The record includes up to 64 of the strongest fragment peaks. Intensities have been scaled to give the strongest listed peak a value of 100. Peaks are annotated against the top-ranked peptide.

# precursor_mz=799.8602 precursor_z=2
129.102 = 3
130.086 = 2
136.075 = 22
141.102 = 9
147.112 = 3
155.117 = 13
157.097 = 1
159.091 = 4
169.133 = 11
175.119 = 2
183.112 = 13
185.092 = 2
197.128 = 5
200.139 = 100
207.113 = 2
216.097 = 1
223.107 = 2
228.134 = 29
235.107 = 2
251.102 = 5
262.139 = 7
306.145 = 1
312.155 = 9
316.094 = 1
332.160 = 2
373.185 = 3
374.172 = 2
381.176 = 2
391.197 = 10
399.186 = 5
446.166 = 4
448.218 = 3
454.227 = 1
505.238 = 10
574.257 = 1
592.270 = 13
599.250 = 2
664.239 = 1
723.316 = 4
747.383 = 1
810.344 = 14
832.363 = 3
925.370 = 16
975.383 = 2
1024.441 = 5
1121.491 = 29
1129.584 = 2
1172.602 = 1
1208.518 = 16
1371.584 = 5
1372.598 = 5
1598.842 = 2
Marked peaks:
129.102	y1-H2O
130.086	y1-NH3
136.075	immonium Y
147.112	y1
157.097	internal SP-CO
159.091	immonium W
169.133	internal PV-CO
185.092	internal SP
197.128	internal PV
200.139	a2
223.107	internal YS-CO
228.134	b2
251.102	internal YS
262.139	y2
312.155	internal PVD
373.185	b3-H2O
374.172	b3-NH3
391.197	b3
399.186	internal SPVD
446.166	internal SGWD
448.218	y3
505.238	y4
574.257	y5-H2O
592.270	y5
723.316	y6
810.344	y7
925.370	y8
1024.441	y9
1121.491	y10
1208.518	y11
1371.584	y12
1372.598	y12 iso1
Peptide: NIYSPVDSMSGWDK (prob. 99%)
Modifications: none
Formula: C70H103N17O24S
Calculated monoisotopic mass: 1597.7083 Da
Share of listed intensity explained: 84%
Backbone bonds with an ion: 12 of 13
Order not shown by the fragments: N1-I2

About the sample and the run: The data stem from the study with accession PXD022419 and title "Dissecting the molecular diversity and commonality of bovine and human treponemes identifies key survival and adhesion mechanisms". Recorded for this sample: material: cell pellet. Peptides were produced with trypsin as the protease. Acquisition was done on Q Exactive.